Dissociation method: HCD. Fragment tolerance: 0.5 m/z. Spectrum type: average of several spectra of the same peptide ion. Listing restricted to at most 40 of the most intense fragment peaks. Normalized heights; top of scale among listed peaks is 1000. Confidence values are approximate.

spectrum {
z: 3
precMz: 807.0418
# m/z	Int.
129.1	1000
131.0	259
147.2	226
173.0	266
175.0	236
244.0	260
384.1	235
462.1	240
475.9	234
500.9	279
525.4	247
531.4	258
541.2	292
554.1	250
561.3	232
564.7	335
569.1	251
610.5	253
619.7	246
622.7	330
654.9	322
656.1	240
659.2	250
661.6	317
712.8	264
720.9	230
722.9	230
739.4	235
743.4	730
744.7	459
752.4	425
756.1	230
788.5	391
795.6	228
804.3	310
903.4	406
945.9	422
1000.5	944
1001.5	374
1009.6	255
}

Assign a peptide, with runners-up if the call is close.
1. SATAAKEEDGTDDKPVAAAEDEAK - 99%

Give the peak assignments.
147.2 is y1, 462.1 is y4, 804.3 is y8, 1000.5 is y10, 564.7 is y11++, 622.7 is y12++, 945.9 is y18++, 1009.6 is y19++, 720.9 is y21+++, 659.2 is b7, 788.5 is b8, 531.4 is b11++, 610.5 is b19+++, 129.1 is y1-H2O, 384.1 is b5-H2O, 131.0 is a2, 903.4 is y9 or b9, 1001.5 is y10 13C

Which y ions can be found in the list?
y1, y4, y8, y10, y11, y12, y18, y19 and y21.